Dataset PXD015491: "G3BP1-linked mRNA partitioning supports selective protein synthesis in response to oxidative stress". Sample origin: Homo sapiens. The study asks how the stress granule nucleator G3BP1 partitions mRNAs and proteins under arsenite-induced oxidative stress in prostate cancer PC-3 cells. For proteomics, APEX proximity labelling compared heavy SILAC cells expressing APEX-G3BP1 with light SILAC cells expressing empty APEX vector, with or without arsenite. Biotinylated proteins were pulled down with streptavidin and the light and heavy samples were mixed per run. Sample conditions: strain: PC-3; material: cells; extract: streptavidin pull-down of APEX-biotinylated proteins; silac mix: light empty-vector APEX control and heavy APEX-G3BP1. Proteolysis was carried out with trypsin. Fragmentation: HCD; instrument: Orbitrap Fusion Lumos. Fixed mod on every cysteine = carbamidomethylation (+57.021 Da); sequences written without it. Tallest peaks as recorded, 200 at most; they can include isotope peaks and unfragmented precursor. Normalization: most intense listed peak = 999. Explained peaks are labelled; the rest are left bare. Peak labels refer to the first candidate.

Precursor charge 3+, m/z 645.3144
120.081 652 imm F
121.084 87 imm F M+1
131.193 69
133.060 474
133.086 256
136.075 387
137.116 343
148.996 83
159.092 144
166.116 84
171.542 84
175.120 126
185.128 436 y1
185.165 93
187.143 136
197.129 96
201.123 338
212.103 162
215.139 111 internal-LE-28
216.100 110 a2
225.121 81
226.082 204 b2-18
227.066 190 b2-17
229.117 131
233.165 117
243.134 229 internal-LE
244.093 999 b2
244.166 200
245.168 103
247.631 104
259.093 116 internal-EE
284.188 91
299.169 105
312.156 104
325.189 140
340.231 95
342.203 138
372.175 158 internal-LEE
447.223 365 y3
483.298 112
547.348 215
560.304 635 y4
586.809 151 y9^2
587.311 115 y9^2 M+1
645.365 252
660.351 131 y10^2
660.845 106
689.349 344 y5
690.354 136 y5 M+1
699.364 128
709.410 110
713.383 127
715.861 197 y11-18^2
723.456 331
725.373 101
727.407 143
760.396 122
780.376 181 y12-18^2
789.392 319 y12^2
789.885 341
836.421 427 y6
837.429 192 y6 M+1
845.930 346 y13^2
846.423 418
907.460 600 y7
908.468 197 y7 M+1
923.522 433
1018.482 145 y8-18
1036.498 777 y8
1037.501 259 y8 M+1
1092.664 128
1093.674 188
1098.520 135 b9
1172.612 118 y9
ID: DQLEEFK[+8.0142]EAFELFDR[+10.0083]
Assignment confidence: secure
Molecular formula: C75[13C]12H126N14[15N]6O29
Explained intensity: 55%
Cleavages seen: 11 of 14
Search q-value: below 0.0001
Residues whose order the peaks leave open: D1-Q2, F13-D14